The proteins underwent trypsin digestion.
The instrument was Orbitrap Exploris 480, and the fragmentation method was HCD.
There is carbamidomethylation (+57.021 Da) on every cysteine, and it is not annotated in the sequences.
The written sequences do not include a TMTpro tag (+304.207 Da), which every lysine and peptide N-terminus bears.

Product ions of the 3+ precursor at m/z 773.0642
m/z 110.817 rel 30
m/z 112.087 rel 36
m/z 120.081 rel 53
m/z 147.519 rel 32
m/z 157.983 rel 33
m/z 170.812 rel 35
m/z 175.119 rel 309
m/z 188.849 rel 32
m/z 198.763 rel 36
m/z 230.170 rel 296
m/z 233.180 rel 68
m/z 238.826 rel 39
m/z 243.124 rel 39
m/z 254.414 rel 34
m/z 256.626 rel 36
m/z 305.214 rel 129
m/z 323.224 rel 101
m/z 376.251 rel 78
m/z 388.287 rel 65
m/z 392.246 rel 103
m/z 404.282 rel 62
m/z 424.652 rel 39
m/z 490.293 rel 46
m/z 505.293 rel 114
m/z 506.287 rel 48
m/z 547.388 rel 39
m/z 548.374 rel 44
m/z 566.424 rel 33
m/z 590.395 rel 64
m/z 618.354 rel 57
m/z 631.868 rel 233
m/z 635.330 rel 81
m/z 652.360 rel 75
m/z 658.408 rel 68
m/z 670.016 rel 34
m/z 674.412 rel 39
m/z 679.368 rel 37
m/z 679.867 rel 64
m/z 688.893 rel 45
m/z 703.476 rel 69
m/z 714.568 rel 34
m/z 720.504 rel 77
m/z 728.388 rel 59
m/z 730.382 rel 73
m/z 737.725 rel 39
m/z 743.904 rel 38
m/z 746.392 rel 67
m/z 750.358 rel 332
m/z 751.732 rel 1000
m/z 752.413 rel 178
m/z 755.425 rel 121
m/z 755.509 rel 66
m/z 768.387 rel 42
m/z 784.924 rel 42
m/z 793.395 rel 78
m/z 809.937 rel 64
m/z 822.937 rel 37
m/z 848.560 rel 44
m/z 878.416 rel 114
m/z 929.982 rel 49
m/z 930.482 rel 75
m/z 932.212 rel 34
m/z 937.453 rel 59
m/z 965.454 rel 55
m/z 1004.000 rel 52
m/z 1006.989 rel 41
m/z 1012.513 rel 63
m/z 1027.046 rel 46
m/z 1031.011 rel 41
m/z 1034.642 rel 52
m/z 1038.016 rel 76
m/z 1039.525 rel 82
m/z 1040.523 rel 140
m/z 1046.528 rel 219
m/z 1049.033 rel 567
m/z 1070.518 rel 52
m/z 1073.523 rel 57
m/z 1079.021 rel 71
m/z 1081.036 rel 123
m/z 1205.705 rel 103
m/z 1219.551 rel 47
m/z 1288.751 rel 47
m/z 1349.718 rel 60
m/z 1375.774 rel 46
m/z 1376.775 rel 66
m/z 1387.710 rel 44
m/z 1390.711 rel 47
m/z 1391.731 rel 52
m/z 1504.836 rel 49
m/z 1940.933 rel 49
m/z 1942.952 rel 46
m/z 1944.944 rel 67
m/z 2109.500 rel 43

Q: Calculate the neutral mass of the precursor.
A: M = (m/z − 1.00728) × 3 = 2316.171 Da.

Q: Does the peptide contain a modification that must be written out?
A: Yep: oxidation on M7.

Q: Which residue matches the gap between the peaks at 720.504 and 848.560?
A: Gap of 128.056 observed, consistent with residue mass 128.059 for glutamine (Q).

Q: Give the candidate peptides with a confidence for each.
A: SNEDQSM[Oxidation]GNWQIKR
Confidence in the match: 0.99
Lower-ranked matches: -

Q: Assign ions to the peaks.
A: 112.087 imm. R-NH3, 175.119 y1, 305.214 cleaved tag, 392.246 b1, 506.287 b2, 590.395 y2-NH3, 635.330 b3, 703.476 y3-NH3, 720.504 y3, 750.358 b4, 751.732 p-CH4SO^3, 848.560 y4, 878.416 b5, 937.453 a6, 965.454 b6, 1034.642 y5, 1205.705 y7, 1219.551 b9-CH4SO, 1375.774 y9-CH4SO, 1376.775 y9-CH4SO M+1

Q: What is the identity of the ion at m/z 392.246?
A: At m/z 392.246 the ion is b1, which denotes the first residue (S), charge 1+.